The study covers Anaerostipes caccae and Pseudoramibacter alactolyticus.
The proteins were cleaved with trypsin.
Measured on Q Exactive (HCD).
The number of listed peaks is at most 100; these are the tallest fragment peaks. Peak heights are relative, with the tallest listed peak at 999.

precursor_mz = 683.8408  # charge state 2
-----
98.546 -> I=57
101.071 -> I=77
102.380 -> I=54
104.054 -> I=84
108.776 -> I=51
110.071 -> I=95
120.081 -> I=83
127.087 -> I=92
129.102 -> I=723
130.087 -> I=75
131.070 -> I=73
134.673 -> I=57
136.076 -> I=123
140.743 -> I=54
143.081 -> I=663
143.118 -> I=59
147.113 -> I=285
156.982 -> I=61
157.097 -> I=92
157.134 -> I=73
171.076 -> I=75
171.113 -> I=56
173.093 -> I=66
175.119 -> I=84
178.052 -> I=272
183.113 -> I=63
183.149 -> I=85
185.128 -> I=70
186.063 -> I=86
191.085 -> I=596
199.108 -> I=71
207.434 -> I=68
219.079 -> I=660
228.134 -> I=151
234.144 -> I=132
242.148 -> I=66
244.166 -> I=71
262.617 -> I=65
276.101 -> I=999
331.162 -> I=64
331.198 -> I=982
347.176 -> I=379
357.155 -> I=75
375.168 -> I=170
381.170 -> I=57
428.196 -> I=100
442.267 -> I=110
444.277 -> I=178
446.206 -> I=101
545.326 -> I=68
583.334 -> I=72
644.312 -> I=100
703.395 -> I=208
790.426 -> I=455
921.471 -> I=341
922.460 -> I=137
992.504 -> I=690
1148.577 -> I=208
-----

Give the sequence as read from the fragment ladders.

The precursor ion (m/z 683.8408, charge 2+) has a neutral mass of 1365.667 Da.

y series, read from the C-terminus, beginning at water plus a proton (19.018):
y1 147.113: +128.095 = K
y2 234.144: +87.031 = S
y3 331.198: +97.054 = P
y4 444.277: +113.079 = L/I
y5 545.326: +101.049 = T
y7 703.395: +158.069 = tentatively A + S, or G + T, order unknown
y8 790.426: +87.031 = S
y9 921.471: +131.045 = M
y10 992.504: +71.033 = A
y12 1148.577: +156.073 = tentatively G + V, order unknown
Last y ion to MH+: 218.10 = tentatively A + F, order unknown

b ions in order from the N-terminus, measured from a proton (1.007):
b2 219.079: +218.072 = tentatively A + M(+15.99), or M + S, order unknown
b3 276.101: +57.022 = G
b4 375.168: +99.067 = V
b5 446.206: +71.038 = A

Reading, N- to C-terminus: [218.072 Da]GVAMS[158.069 Da]TLPSK (unresolved stretches are given as masses). Read L as L or I.

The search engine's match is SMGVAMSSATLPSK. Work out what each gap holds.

The gap of 218.072 is SM, calculated 218.073.
The gap of 158.069 is SA, calculated 158.069.
Whole peptide: calculated 1365.663 Da, measured 1365.667.

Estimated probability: 0.99
Marked peaks: 276.101: b3; 331.198: y3; 129.102: y1-H2O; 992.504: y10; 219.079: b2; 191.085: a2; 790.426: y8; 347.176: a4; 921.471: y9; 147.113: y1; 703.395: y7; 1148.577: y12; 444.277: y4; 375.168: b4; 228.134: internal GVA; 234.144: y2; 446.206: b5; 428.196: b5-H2O; 157.097: internal GV; 104.054: imm M; 130.087: y1-NH3; 357.155: b4-H2O; 545.326: y5; 173.093: internal AT; 143.118: internal VA-CO; 171.113: internal VA